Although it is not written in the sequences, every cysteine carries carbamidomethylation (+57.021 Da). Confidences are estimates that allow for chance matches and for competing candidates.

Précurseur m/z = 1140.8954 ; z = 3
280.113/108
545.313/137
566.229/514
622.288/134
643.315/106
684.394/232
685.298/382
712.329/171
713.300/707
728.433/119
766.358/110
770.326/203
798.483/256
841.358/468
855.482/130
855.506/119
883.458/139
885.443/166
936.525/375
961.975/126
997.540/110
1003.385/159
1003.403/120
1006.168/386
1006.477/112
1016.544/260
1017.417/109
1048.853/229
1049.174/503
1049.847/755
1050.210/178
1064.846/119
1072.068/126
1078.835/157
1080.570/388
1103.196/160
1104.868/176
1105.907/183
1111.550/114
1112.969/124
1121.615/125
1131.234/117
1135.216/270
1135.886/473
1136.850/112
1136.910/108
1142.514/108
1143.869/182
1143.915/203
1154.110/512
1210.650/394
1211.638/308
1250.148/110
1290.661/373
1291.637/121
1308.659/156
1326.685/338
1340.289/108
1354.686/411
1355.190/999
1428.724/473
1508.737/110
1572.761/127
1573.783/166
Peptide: LYECFGACLFQCYDLLRPDVILELAWR [very likely]
Calculated monoisotopic mass: 3419.6505 Da
Mass error: +4.1 ppm
Intensity explained: 43%
Bonds covered: 13 of 26
Observed mass: 3419.664 Da
Residues whose order the peaks leave open: E3-C4, Y13-L16, R17-E23, L24-R27
Marked peaks: 545.313 = y4, 566.229 = b4, 684.394 = y11^2, 713.300 = b5, 770.326 = b6, 841.358 = b7, 936.525 = y15^2, 1016.544 = y16^2, 1072.068 = y17-NH3^2, 1080.570 = y17^2, 1103.196 = y26^3, 1135.216 = precursor-NH3^3, 1154.110 = y18^2, 1210.650 = y19^2, 1290.661 = y20^2, 1354.686 = y22^2, 1355.190 = y22^2 13C, 1572.761 = y25^2

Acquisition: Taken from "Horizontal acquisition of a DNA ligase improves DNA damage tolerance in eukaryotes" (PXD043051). Sampled organism(s): Adineta vaga. Protease: trypsin. The spectra were recorded on timsTOF Pro.